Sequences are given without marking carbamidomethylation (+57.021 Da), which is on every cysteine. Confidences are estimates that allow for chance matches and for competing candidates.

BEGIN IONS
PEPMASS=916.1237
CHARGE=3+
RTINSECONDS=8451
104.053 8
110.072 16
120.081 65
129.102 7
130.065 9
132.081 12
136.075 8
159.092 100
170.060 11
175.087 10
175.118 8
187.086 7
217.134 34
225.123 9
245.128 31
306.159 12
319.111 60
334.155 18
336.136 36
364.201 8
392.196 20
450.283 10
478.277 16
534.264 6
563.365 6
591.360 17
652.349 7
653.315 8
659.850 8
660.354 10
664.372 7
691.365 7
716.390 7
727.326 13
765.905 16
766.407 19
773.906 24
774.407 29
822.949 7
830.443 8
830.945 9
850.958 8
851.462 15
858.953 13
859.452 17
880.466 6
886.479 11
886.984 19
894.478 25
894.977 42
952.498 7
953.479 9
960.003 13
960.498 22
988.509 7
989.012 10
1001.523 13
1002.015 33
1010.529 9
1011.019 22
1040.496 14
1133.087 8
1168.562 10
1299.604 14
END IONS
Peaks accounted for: Imm-W = 159.09; Imm-F = 120.08; b17²⁺ 13C = 894.98; y2 = 336.14; b19-NH3²⁺ = 1002.02; b14²⁺ 13C = 774.41; b17²⁺ = 894.48; b14²⁺ = 773.91; b18²⁺ 13C = 960.50; internal-PFF = 392.20; b5 = 591.36; b16²⁺ 13C = 859.45; Imm-H = 110.07; b4 = 478.28; b19-H2O²⁺ = 1001.52; b16²⁺ = 858.95; y5 = 727.33; b18²⁺ = 960.00; b12²⁺ 13C = 660.35; a4 = 450.28; b15²⁺ 13C = 830.95; b19²⁺ = 1010.53; b12²⁺ = 659.85; b15²⁺ = 830.44; Imm-M = 104.05; b13²⁺ = 716.39; a5 = 563.37
What it could be:
1. ILNHIM[+15.9949]AVTTHALDIGAMTPFFWM, probability 85%
Mods: oxidation on M6; Precursor mass error: +0.4 ppm; Matched intensity: 55%; Cleavages seen: 11 of 23; Taxon: Mus musculus; Termini: one end was not made by the enzyme

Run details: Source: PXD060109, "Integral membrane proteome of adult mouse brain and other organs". Sample species: Mus musculus. The protease used was trypsin.